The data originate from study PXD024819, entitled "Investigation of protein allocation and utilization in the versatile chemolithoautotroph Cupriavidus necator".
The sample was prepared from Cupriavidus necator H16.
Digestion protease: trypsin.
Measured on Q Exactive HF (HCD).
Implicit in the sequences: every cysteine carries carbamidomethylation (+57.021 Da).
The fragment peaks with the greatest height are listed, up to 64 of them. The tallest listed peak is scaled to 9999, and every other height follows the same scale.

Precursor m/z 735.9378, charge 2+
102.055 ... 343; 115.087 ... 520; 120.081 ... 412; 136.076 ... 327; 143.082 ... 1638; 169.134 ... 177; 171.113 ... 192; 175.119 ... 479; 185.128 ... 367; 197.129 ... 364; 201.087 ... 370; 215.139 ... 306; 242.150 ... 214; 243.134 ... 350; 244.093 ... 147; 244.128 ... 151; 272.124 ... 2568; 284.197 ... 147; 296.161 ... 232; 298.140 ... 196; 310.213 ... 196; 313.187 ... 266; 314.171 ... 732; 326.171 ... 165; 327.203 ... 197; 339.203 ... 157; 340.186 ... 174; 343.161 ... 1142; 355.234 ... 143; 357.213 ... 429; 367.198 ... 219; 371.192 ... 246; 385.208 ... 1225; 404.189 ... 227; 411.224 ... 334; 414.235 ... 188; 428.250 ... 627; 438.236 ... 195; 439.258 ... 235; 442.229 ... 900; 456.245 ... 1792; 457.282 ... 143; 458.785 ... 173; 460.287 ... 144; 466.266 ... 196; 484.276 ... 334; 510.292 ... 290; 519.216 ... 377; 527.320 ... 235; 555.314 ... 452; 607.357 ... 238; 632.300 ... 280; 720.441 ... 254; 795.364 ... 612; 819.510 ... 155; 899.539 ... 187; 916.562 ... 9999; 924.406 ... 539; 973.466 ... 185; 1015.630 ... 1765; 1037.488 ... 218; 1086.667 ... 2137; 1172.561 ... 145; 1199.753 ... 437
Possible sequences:
  AAEIAVPVLFLTAR | secure, 99%
Elemental formula: C69H115N17O18
Mass error: +0.3 ppm
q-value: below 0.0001
Protein match: Response regulator (copR, Q0JZ56)
Position in protein: 68-81
Taxon: Cupriavidus necator
Order taken from the database: L11-A13
Annotation: 102.055 -> immonium E; 115.087 -> a2; 120.081 -> immonium F; 143.082 -> b2; 169.134 -> internal VP-CO; 171.113 -> internal AV; 175.119 -> y1; 185.128 -> internal IA; 197.129 -> internal VP; 201.087 -> internal AE; 215.139 -> internal LT; 243.134 -> internal EI; 244.128 -> a3; 272.124 -> b3; 284.197 -> internal IAV; 296.161 -> internal AEI-H2O; 310.213 -> internal PVL; 314.171 -> internal AEI; 357.213 -> a4; 367.198 -> b4-H2O; 385.208 -> b4; 428.250 -> a5; 438.236 -> b5-H2O; 456.245 -> b5; 457.282 -> internal PVLF; 458.785 -> y8^2; 460.287 -> y4; 527.320 -> a6; 555.314 -> b6; 607.357 -> y5; 720.441 -> y6; 819.510 -> y7; 899.539 -> y8-NH3; 916.562 -> y8; 1015.630 -> y9; 1086.667 -> y10; 1199.753 -> y11